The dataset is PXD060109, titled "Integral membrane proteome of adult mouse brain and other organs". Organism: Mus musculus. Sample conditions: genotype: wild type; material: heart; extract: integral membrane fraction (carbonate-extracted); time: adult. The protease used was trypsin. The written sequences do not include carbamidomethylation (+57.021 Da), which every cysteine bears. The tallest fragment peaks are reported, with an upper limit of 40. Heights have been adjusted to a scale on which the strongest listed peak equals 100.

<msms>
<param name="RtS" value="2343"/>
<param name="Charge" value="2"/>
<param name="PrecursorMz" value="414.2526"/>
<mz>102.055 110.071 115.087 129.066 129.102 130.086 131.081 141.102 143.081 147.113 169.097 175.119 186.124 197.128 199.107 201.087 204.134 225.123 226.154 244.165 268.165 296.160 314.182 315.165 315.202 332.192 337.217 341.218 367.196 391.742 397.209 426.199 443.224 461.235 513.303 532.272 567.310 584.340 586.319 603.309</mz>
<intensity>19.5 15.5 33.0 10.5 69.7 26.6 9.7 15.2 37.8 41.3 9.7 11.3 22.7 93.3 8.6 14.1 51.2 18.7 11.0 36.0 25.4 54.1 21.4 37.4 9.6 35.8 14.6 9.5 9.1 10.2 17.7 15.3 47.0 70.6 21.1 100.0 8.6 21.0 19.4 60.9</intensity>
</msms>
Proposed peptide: KLNVEPK
Confidence: 0.90
Modified residues: none
Bond coverage: 3 of 6
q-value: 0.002
Protein's organism: Mus musculus
Neutral mass: 826.491 Da
Residues the ladder does not order: K1-L2, N3-E5
Annotated peaks: 102.055: Imm-E | 129.102: y1-H2O | 130.086: y1-NH3 | 147.113: y1 | 226.154: y2-H2O | 244.165: y2 | 332.192: b6-H2O²⁺ | 567.310: b5-NH3 | 584.340: b5 | 586.319: y5